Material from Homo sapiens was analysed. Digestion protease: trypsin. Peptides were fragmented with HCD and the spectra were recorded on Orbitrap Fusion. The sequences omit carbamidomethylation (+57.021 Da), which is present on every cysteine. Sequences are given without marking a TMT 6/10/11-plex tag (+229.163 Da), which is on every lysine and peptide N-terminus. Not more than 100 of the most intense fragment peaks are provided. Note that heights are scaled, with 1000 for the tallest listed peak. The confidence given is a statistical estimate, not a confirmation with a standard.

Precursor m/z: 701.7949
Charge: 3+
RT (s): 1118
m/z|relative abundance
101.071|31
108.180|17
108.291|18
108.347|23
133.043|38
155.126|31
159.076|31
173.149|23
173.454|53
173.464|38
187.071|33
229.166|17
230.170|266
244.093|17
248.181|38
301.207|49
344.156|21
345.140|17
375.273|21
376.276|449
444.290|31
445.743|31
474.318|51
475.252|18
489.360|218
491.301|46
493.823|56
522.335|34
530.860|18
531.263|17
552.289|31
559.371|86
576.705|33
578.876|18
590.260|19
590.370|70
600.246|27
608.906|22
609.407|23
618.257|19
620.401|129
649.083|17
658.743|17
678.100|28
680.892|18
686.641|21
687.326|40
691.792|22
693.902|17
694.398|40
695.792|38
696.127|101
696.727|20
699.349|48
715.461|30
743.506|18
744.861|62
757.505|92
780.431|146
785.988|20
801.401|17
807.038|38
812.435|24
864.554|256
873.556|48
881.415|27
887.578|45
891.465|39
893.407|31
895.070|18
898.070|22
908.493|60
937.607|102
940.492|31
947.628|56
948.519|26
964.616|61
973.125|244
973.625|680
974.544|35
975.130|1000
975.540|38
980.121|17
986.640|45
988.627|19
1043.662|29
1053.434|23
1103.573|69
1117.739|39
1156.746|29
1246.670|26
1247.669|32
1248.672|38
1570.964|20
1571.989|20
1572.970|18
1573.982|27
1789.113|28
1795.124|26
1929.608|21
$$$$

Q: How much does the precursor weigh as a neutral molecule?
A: From (m/z − 1.00728) × 3 we get 2102.363 Da.

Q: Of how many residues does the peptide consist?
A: Residue count: 12.

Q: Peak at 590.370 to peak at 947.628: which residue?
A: A residue mass of 357.258, that of lysine (K) with a TMT 6/10/11-plex tag, matches the observed gap of 357.258.

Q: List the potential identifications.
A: SKGGVVGIKVDK 0.99

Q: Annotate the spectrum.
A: {"cleaved tag": 230.170, "y1": 376.276, "b5(2+)": 444.290, "y4(2+)": 474.318, "y2": 491.301, "b6(2+)": 493.823, "b7(2+)": 522.335, "y5(2+)": 530.860, "y6(2+)": 559.371, "b8(2+)": 578.876, "y3": 590.370, "y7(2+)": 608.906, "y7(2+) iso1": 609.407, "precursor-18(3+)": 695.792, "y10(2+)": 715.461, "b9(2+)": 757.505, "b10(2+)": 807.038, "b11(2+)": 864.554, "b5": 887.578, "y4": 947.628, "b6": 986.640, "b7": 1043.662, "y6": 1117.739, "b8": 1156.746}